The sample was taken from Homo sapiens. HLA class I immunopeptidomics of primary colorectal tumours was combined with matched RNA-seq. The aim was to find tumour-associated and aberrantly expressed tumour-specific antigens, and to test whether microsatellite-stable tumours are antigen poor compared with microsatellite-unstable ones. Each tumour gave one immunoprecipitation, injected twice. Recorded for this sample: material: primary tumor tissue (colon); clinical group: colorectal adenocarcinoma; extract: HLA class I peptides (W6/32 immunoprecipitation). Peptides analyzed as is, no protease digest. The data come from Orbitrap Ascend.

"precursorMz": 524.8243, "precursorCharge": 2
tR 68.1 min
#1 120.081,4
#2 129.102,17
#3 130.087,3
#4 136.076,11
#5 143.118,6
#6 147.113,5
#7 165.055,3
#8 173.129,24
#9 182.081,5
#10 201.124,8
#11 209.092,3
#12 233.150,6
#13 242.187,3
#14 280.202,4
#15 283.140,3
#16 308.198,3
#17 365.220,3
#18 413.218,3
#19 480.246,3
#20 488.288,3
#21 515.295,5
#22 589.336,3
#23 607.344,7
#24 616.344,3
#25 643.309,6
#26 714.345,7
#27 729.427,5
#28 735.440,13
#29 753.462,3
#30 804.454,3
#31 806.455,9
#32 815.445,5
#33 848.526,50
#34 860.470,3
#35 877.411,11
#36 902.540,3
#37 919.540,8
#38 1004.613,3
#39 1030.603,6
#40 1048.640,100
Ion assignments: immonium F at 120.081; y1-18 at 129.102; y1-17 at 130.087; y1 at 147.113; a2 at 173.129; b2 at 201.124; y3 at 365.220; y5-18 at 589.336; y5 at 607.344; y6 at 735.440; y7 at 848.526; b8 at 902.540; precursor at 1048.640
Candidates, best first:
  TVLKEIFAK (near certain, 99%)
Chemical formula: C50H85N11O13
Monoisotopic mass: 1047.6328 Da
Precursor mass error: +1.2 ppm
Bond coverage: 5 of 8
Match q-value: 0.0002
From protein: Ras-related protein Rab-25 (RAB25, P57735)
Position in protein: 168-176
Species: Homo sapiens
Observed mass: 1047.634 Da
Further peaks fit a co-eluting peptide: GIYAYGFEK/2 at m/z 524.26, with y4 at 480.246; y5 at 643.309; y6 at 714.345; y7 at 877.411